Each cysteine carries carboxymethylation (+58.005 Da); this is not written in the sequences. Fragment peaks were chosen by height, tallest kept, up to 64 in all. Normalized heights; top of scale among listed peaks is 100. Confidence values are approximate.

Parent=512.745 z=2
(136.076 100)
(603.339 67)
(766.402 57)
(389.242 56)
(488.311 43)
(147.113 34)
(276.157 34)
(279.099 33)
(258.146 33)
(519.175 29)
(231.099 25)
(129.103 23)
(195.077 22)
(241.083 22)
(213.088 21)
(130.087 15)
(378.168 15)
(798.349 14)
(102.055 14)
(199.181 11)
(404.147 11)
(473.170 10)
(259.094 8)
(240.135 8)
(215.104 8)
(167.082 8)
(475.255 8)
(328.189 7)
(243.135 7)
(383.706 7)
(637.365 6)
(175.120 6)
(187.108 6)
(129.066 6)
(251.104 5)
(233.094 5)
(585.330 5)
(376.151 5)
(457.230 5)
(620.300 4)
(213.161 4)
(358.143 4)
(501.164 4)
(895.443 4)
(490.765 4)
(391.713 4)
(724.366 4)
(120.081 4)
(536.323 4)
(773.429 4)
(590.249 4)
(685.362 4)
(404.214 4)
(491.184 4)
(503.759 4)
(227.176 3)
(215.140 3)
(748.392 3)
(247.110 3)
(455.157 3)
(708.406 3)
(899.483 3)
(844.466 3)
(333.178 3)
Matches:
#1 EEYDVLEK (near certain)
Monoisotopic mass: 1023.4761 Da
Bonds covered: 7 of 7
Species: Mus musculus
Residues the ladder does not order: none
Peak annotations: {"a1": 102.055, "y1-H2O": 129.103, "y1-NH3": 130.087, "imm Y": 136.076, "y1": 147.113, "int DV-CO": 187.108, "int VL": 213.161, "int DV": 215.104, "int LE-CO": 215.140, "a2": 231.099, "b2-H2O": 241.083, "int LE": 243.135, "int YD-CO": 251.104, "y2-H2O": 258.146, "b2": 259.094, "y2": 276.157, "int YD": 279.099, "int DVL": 328.189, "int YDV": 378.168, "y6(2+)": 383.706, "y3": 389.242, "b3-H2O": 404.147, "int DVLE": 457.230, "y4": 488.311, "b4-H2O": 519.175, "y5-H2O": 585.330, "y5": 603.339, "y6-H2O": 748.392, "y6": 766.402, "y7": 895.443}

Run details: organism=Mus musculus. Conditions of this sample: material: CD4+ T cells. The enzyme used for digestion was trypsin. Instrument | Orbitrap Fusion.